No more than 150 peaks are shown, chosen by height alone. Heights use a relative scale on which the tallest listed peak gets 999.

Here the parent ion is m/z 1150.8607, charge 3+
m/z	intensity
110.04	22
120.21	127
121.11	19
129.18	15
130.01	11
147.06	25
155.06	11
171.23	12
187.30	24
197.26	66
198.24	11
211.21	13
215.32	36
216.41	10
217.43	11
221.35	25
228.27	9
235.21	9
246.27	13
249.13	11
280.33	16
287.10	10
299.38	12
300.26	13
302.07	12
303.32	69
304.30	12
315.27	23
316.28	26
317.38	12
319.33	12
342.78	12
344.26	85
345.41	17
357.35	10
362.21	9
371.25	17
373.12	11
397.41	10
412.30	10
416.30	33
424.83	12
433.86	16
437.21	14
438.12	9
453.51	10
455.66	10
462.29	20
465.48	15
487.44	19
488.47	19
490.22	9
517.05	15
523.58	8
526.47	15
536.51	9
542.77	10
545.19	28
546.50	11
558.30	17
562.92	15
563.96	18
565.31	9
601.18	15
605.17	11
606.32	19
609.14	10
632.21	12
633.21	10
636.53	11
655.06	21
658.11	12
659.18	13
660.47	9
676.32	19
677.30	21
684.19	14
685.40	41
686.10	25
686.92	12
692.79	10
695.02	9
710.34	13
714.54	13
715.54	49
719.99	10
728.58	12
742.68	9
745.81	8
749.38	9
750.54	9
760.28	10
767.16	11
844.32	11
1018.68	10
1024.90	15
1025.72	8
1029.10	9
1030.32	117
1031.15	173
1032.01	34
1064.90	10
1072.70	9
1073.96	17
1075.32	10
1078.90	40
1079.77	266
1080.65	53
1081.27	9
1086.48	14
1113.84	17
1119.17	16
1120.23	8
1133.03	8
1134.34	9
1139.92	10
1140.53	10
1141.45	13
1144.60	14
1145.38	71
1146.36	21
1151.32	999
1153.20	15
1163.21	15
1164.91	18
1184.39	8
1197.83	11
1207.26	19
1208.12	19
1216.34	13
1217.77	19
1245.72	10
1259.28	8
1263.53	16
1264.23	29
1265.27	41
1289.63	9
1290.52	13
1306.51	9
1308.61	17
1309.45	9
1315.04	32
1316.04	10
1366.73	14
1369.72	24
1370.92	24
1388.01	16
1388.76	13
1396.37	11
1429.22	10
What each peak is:
* 110.04 = Imm-H
* 120.21 = Imm-F
* 147.06 = y1
* 187.30 = a2
* 197.26 = b2-H2O
* 215.32 = b2
* 246.27 = y2
* 303.32 = y3
* 344.26 = b3-H2O
* 362.21 = b3
* 416.30 = y4
* 676.32 = b6
* 685.40 = y13²⁺
* 715.54 = y7
* 1030.32 = y28³⁺
* 1369.72 = y13
* 1370.92 = y13 M+1
Leading candidate: ITFPGC[Carbamidomethyl]FTNSC[Carbamidomethyl]C[Carbamidomethyl]SHPLSNPGELEENNAIGVK at M+1 (prob. 50%) or ITFPGC[Carbamidomethyl]FTNSC[Carbamidomethyl]C[Carbamidomethyl]SHPLSN[Deamidated]PGELEENNAIGVK (prob. 20%) or ITFPGC[Carbamidomethyl]FTN[Deamidated]SC[Carbamidomethyl]C[Carbamidomethyl]SHPLSNPGELEENNAIGVK (prob. 10%) or something else (prob. 20%)
Measured neutral mass: 3449.560 Da (M+1 peak)

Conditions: In terms of species, the sample is from Mus musculus. Sample conditions: material: retina; genotype: RhoP23H/WT heterozygous; health: retinitis pigmentosa model (autosomal dominant). Proteolytic enzyme: trypsin. Spectra from Orbitrap Fusion Lumos, fragmentation method HCD. Fragment m/z values are accurate only to about 0.5.